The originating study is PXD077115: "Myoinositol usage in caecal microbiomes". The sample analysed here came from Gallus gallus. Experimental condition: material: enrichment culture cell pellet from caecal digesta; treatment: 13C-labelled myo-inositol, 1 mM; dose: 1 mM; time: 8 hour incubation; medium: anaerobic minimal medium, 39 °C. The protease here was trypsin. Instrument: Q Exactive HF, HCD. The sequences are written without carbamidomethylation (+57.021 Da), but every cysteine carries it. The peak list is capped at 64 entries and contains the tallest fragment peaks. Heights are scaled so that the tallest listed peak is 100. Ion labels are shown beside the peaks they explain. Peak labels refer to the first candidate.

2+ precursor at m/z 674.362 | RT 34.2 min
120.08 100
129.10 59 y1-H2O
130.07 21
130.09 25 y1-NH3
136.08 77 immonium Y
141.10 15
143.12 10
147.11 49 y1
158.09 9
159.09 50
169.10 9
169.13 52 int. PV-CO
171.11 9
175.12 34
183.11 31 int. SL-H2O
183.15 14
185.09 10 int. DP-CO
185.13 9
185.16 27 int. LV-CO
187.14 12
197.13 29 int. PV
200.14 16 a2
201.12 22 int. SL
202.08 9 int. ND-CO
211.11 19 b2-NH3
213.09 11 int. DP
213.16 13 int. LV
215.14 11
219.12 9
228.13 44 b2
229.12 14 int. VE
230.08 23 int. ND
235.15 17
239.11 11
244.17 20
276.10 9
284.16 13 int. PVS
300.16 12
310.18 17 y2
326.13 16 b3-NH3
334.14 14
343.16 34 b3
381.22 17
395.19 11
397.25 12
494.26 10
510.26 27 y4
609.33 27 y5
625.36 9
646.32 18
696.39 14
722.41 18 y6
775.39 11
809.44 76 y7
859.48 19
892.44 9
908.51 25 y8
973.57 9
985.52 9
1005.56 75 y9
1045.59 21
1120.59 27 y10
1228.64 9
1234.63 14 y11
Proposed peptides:
* INDPVSLVEAYK - confident, 99%
Molecular formula: C61H98N14O20
Theoretical neutral mass: 1346.7082 Da
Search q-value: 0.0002
Neutral mass: 1346.709 Da
Order taken from the database: E9-A10